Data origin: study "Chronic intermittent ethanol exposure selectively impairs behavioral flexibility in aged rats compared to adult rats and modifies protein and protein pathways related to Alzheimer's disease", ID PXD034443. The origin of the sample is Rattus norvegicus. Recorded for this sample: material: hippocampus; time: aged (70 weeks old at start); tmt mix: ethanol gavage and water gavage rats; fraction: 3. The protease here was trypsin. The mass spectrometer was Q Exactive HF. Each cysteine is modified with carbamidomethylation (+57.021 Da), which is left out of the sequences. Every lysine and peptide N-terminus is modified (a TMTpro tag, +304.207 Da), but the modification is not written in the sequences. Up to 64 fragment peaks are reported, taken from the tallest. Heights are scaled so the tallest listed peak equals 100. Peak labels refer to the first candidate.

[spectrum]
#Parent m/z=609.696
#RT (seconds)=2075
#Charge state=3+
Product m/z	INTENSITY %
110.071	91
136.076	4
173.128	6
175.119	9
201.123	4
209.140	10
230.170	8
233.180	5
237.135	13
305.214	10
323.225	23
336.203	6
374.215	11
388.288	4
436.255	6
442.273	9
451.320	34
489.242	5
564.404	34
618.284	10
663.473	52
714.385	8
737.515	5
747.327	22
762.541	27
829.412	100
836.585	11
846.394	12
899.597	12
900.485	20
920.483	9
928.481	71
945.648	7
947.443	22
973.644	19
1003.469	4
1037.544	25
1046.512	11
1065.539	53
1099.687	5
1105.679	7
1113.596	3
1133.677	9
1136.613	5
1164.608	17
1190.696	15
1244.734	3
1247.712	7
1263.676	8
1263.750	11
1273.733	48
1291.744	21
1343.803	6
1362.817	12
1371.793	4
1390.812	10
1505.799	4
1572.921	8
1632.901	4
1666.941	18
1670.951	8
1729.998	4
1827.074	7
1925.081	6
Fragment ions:
y1: 451.320
y2: 564.404
y3: 663.473
y4: 762.541
y5: 899.597
b1: 442.273
b4: 714.385
b5: 829.412
b6: 928.481
b7: 1065.539
b8: 1164.608
b9: 1263.676
a6: 900.485
a7: 1037.544
a8: 1136.613
prec: 1827.074
VH-CO internal: 209.140
VH internal: 237.135
VHV internal: 336.203
imm. H: 110.071
tag ion: 305.214
Assignment: HSGQDVHVVLK (confidence 99%)
Mods: only the fixed ones | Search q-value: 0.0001 | Organism: Rattus norvegicus | Precursor neutral mass: 1826.066 Da | Order taken from the database: S2-Q4